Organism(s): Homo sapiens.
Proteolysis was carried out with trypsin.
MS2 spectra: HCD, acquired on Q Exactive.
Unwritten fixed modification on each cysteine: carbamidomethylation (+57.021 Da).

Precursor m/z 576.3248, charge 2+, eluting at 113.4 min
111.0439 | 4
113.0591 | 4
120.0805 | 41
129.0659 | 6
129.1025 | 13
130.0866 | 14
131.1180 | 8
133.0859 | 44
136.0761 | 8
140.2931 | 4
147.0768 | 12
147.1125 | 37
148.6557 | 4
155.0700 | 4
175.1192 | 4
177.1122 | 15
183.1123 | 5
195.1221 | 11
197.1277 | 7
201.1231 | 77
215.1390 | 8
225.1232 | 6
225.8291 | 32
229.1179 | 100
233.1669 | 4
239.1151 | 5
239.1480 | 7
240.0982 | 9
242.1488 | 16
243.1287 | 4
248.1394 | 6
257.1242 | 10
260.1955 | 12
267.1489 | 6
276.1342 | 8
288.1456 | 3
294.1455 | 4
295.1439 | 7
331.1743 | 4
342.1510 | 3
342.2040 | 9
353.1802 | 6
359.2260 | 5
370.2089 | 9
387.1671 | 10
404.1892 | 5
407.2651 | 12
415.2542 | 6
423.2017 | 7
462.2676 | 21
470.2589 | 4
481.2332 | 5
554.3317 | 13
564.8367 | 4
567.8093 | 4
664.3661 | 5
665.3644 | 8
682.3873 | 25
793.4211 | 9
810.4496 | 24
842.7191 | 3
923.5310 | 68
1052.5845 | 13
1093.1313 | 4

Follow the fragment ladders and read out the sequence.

The precursor ion at m/z 576.3248 carries charge 2+, so its neutral mass is 1150.635 Da.

Series: y; read from: C-terminus; start: water plus a proton (19.018):
y1 147.1125: +128.0947 = K
y2 260.1955: +113.0830 = L/I
y3 407.2651: +147.0696 = F
y4 554.3317: +147.0666 = F
y5 682.3873: +128.0556 = Q
y6 810.4496: +128.0623 = Q
y7 923.5310: +113.0814 = L/I
y8 1052.5845: +129.0535 = E
Gap between the last y ion and the whole peptide (MH+): 99.06 = V

b series | from N-terminus | start H+ (1.007):
b2 229.1179: +228.1106 = possibly D + L/I, or E + V, or M + P (order not shown)
b3 342.2040: +113.0861 = L/I
b4 470.2589: +128.0549 = Q

The peptide assignment is VELQQFFIK, for which the calculated mass is 1150.639 Da. Caveat: nothing in these steps tells L from I.

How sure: high
Peak annotations: 229.1179 b2, 201.1231 a2, 923.5310 y7, 120.0805 F immonium, 147.1125 y1, 682.3873 y5, 810.4496 y6, 462.2676 y7²⁺, 242.1488 LQ internal, 130.0866 y1-NH3, 129.1025 y1-H2O, 1052.5845 y8, 554.3317 y4, 407.2651 y3, 260.1955 y2, 257.1242 QQ internal, 342.2040 b3, 793.4211 y6-NH3, 370.2089 LQQ internal, 276.1342 QF internal, 665.3644 y5-NH3, 423.2017 QFF internal, 295.1439 FF internal, 248.1394 QF-CO internal, 267.1489 FF-CO internal, 404.1892 QQF internal, 470.2589 b4, 567.8093 precursor-NH3²⁺